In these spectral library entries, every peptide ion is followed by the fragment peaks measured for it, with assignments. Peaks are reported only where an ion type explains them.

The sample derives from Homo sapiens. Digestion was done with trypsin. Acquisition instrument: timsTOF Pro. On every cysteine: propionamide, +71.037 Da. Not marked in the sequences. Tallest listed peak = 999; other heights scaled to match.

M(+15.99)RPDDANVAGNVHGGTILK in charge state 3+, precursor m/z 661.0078
363.218 ... 138 "y7++"
408.671 ... 262 "b7++"
452.228 ... 87 "b4-CH4SO"
458.203 ... 254 "b8++"
498.287 ... 135 "y10++"
516.225 ... 148 "b4"
583.334 ... 95 "y12++"
588.372 ... 362 "y6"
628.788 ... 94 "b12++"
631.246 ... 334 "b5"
639.669 ... 179 "prec-CH4SO+++"
640.348 ... 88 "y13++"
655.331 ... 162 "prec-NH3+++"
688.812 ... 126 "b13-NH3++"
702.286 ... 563 "b6"
725.431 ... 625 "y7"
752.333 ... 117 "b7-CH4SO"
754.328 ... 154 "b15++"
795.854 ... 286 "b16-H2O++"
798.316 ... 110 "b7-H2O"
804.864 ... 240 "b16++"
816.334 ... 999 "b7"
824.500 ... 118 "y8"
839.418 ... 203 "y17++"
852.901 ... 140 "b17-NH3++"
915.402 ... 86 "b8"
978.545 ... 109 "y10-NH3"
995.561 ... 386 "y10"
1043.461 ... 86 "b10"
1066.592 ... 416 "y11"
1157.494 ... 132 "b11"
Certainty: fairly high
Alternatives: MRP(+15.99)DDANVAGNVHGGTILK (very low)

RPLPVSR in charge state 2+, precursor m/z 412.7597
229.642 ... 20 "y4++"
245.123 ... 26 "y2-NH3"
308.198 ... 33 "internal PLP"
334.706 ... 25 "y6++"
339.249 ... 29 "a3"
350.220 ... 146 "b3-NH3"
361.224 ... 29 "y3"
367.245 ... 177 "b3"
403.755 ... 107 "prec-H2O++"
404.252 ... 256 "prec-NH3++"
441.243 ... 73 "y4-NH3"
458.275 ... 333 "y4"
464.302 ... 37 "b4"
535.373 ... 178 "a5"
546.331 ... 33 "b5-NH3"
554.323 ... 18 "y5-NH3"
563.370 ... 144 "b5"
571.356 ... 118 "y5"
622.405 ... 118 "a6"
632.391 ... 43 "b6-H2O"
633.362 ... 25 "b6-NH3"
650.394 ... 135 "b6"
651.379 ... 63 "y6-NH3"
668.411 ... 999 "y6"
Certainty: high

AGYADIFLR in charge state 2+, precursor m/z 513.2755
292.129 ... 67 "b3"
435.269 ... 170 "y3"
478.197 ... 60 "b5"
548.355 ... 305 "y4"
663.388 ... 613 "y5"
734.421 ... 999 "y6"
879.484 ... 66 "y7-H2O"
897.491 ... 41 "y7"
954.504 ... 121 "y8"
Certainty: high